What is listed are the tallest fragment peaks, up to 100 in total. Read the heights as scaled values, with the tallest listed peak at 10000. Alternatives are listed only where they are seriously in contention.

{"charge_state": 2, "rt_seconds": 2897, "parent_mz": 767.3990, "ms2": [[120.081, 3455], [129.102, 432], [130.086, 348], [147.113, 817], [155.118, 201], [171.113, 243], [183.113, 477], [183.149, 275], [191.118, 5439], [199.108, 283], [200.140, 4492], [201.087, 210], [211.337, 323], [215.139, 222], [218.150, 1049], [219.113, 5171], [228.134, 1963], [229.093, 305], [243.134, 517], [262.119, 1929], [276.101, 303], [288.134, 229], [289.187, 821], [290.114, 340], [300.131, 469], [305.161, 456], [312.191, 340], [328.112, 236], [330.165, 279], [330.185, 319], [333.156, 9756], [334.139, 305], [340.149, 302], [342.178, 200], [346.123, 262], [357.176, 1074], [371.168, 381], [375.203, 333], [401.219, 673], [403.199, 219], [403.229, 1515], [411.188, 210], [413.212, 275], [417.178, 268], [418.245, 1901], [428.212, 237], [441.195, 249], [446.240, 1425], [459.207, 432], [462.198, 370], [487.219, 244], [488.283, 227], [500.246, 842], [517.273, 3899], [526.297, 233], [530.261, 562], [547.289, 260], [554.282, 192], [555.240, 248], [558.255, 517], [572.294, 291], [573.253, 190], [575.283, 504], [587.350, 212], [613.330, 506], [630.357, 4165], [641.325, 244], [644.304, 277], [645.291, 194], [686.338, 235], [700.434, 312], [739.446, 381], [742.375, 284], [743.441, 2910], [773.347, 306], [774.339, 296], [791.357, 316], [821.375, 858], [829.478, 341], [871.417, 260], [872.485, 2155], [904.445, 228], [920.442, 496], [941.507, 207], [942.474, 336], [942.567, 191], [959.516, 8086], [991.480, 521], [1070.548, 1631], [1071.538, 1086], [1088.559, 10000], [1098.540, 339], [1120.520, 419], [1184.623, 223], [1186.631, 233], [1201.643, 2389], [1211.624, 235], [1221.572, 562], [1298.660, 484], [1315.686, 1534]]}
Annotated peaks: 147.113 (y1), 218.150 (y2), 289.187 (y3), 403.229 (y4), 517.273 (y5), 630.357 (y6), 743.441 (y7), 872.485 (y8), 959.516 (y9), 1088.559 (y10), 1201.643 (y11), 1315.686 (y12), 219.113 (b2), 333.156 (b3), 446.240 (b4), 575.283 (b5), 791.357 (b7), 904.445 (b8), 129.102 (y1-H2O), 130.086 (y1-NH3), 200.140 (y2-H2O), 500.246 (y5-NH3), 613.330 (y6-NH3), 941.507 (y9-H2O), 1070.548 (y10-H2O), 1071.538 (y10-NH3), 1184.623 (y11-NH3), 558.255 (b5-NH3), 644.304 (b6-H2O), 645.291 (b6-NH3), 773.347 (b7-H2O), 191.118 (a2), 305.161 (a3), 418.245 (a4), 547.289 (a5), 215.139 (internal-IE-CO), 228.134 (internal-NI), 229.093 (internal-NN), 243.134 (internal-IE), 262.119 (internal-FN), 300.131 (internal-NNA), 328.112 (internal-ESE-H2O), 330.165 (internal-IES), 342.178 (internal-INN), 346.123 (internal-ESE), 357.176 (internal-NIE), 371.168 (internal-NNAA), 375.203 (internal-FNI), 413.212 (internal-INNA), 459.207 (internal-IESE), 120.081 (Imm-F)
Candidate: AFNIESEIINNAAK
Conf.: 99%
Could also be: none close
Mods: none
Intensity explained: 85%
Bonds covered: 12 of 13
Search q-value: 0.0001
From protein: Anti-sigma factor antagonist (slr1859, P73609)
Taxon: Synechocystis sp.

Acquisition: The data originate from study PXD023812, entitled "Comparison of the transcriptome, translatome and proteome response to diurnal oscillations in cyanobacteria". This one is from Synechocystis sp. PCC 6803 substr. GT-I. Sample details: strain: PCC 6803 substrain GT-I; material: cells; medium: BG-11; setting: turbidostat photobioreactor, artificial day-night light regime, 7% CO2. Protein digestion was performed with trypsin. Run on Q Exactive HF, fragmented with HCD.